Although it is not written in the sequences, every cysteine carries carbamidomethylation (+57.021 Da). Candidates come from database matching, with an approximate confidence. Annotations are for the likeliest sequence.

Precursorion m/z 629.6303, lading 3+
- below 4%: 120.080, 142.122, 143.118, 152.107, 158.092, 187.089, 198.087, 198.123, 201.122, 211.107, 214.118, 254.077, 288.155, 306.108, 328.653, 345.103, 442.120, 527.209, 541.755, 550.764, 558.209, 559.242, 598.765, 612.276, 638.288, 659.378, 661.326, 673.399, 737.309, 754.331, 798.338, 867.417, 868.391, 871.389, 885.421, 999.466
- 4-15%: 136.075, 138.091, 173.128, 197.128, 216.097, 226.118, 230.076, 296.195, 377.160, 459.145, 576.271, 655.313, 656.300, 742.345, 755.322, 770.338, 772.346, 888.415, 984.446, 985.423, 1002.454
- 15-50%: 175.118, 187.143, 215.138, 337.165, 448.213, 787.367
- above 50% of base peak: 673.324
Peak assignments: 175.118 y1 +R, 448.213 y4 +GTD, 576.271 y5 +Q, 673.324 y6 +P, 337.165 y6^2+, 787.367 y7 +N, 888.415 y8 +T, 1002.454 y9 +N, 215.138 b2 +IT, 772.346 b7, 885.421 b8 +L, 999.466 b9 +N, 158.092 y1-NH3, 216.097 y4-NH3^2+, 559.242 y5-NH3, 655.313 y6-H2O, 656.300 y6-NH3, 328.653 y6-NH3^2+, 770.338 y7-NH3, 871.389 y8-NH3, 984.446 y9-H2O, 985.423 y9-NH3, 197.128 b2-H2O, 296.195 b3-H2O, 754.331 b7-H2O, 755.322 b7-NH3, 867.417 b8-H2O, 187.143 a2, 173.128 int. TV-CO, 198.123 int. PQ-CO, 201.122 int. TV, 214.118 int. VN, 226.118 int. PQ, 230.076 int. ND, 345.103 int. DND, 459.145 int. NDND
Proposed sequence: ITVNDNDLNTNPQGTDR, confident, 99%
Elemental formula: C75H123N25O32; Bond coverage: 9 of 16; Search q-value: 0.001; Protein match: Uncharacterized protein (NVIE_016740, A0A060HS03); Position in protein: 851-867; Protein's organism: Nitrososphaera viennensis; Neutral mass: 1885.869 Da; Termini: one end was not made by the enzyme; Order taken from the database: I1-T2, V3-D7, G14-D16

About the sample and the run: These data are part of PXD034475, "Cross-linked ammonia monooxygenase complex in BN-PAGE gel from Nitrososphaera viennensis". The sample material stems from Nitrososphaera viennensis EN76. Recorded for this sample: strain: EN76; material: membrane protein complex (ammonia monooxygenase band); treatment: DSSO cross-linking; medium: freshwater medium with ammonium chloride and pyruvate, continuous culture; extract: DDM membrane extract, BN-PAGE band 7. Digest: trypsin. These are HCD spectra acquired on Q Exactive HF.